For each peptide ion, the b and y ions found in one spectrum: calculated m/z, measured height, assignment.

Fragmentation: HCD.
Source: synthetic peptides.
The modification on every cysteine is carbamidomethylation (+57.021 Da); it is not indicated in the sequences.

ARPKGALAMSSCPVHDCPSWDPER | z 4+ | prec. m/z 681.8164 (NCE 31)
401.214 1000 = y3
914.872 489 = y15²⁺
747.825 292 = y12²⁺
980.393 272 = y16²⁺
871.357 223 = y14²⁺
765.473 191 = b8
383.240 188 = b8²⁺
886.405 188 = y7
581.352 156 = b6
1015.911 154 = y17²⁺
228.146 142 = b2
347.722 141 = b7²⁺
649.765 139 = y10²⁺
694.436 131 = b7
476.248 129 = b14³⁺
1161.463 126 = y9
827.840 122 = y13²⁺
1046.436 121 = y8
448.760 112 = b9²⁺
175.119 110 = y1
1298.522 104 = y10
516.241 103 = y4
615.808 72 = b12²⁺
702.321 69 = y5
453.293 65 = b4
291.180 61 = b6²⁺
896.513 60 = b9
492.276 57 = b10²⁺
789.353 48 = y6
443.706 46 = y7²⁺
1494.643 43 = y12
613.620 42 = b17³⁺
919.927 40 = b17²⁺
560.277 31 = b16³⁺
510.315 31 = b5
713.868 30 = b14²⁺
535.792 27 = b11²⁺
521.934 26 = b15³⁺
839.911 20 = b16²⁺
775.350 18 = b21³⁺
552.229 16 = y13³⁺
610.251 14 = y15³⁺
1397.590 13 = y11

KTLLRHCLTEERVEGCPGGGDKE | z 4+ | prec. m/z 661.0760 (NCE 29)
838.401 1000 = y22³⁺
804.718 461 = y21³⁺
789.383 242 = b21³⁺
148.060 148 = y1
276.155 142 = y2
659.299 134 = y7
767.023 133 = y20³⁺
695.307 93 = y13²⁺
810.352 85 = y15²⁺
991.999 82 = b16²⁺
751.041 80 = b20³⁺
330.153 73 = y7²⁺
713.026 71 = b18³⁺
511.800 55 = b8²⁺
729.329 50 = y19³⁺
732.033 48 = b19³⁺
883.473 46 = b14²⁺
455.258 40 = b7²⁺
626.845 37 = b10²⁺
230.150 36 = b2
876.352 35 = y9
677.295 33 = y18³⁺
505.225 30 = y5
391.182 29 = y3
562.247 28 = y6
866.894 28 = y16²⁺
630.786 26 = y12²⁺
832.081 25 = b22³⁺
375.243 21 = b6²⁺
759.828 20 = y14²⁺
448.204 18 = y4
562.324 17 = b9²⁺
612.419 16 = b5

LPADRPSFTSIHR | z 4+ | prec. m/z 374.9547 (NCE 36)
175.119 1000 = y1
312.178 438 = y2
512.294 296 = y4
613.342 196 = y5
944.495 183 = y8
425.262 183 = y3
643.834 162 = y11²⁺
550.802 118 = y9²⁺
847.442 59 = y7

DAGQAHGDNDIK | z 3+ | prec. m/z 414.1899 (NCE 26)
527.749 1000 = y10²⁺
260.197 494 = y2
563.268 320 = y11²⁺
187.071 217 = b2
147.113 189 = y1
435.209 154 = y8²⁺
661.315 147 = y6
399.691 141 = y7²⁺
798.374 93 = y7
866.339 73 = b9
869.411 57 = y8
491.186 44 = b10²⁺
244.093 40 = b3
499.239 39 = y9²⁺
489.267 35 = y4
433.673 31 = b9²⁺